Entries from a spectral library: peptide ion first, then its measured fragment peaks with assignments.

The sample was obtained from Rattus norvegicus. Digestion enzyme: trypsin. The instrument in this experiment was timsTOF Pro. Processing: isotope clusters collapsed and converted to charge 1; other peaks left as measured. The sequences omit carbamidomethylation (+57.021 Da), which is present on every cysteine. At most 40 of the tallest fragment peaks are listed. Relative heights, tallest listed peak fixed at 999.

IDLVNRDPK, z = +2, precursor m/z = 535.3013
209.1276 12
227.1570 12
244.1639 147 y2
281.1020 14
335.0954 11
342.2012 43 b3
369.1443 10
388.2337 11
501.2425 12
517.7954 10
526.3433 32
581.2979 24
590.3212 11
598.3281 300
600.3207 51
611.3300 16 y5-H2O
612.3095 26 y5-NH3
629.3327 162 y5
694.3831 11 b6-NH3
711.4131 48 b6
713.3540 133
728.4023 136 y6
754.4560 126
756.4536 10
808.4281 15 b7-H2O
809.4145 51 b7-NH3
823.4775 11 y7-H2O
826.4386 999 b7
830.4106 14
841.4874 169 y7
924.4868 11
939.4919 42 y8-NH3
939.6780 11
956.5137 226 y8
1069.5918 308 prec
Certainty: confident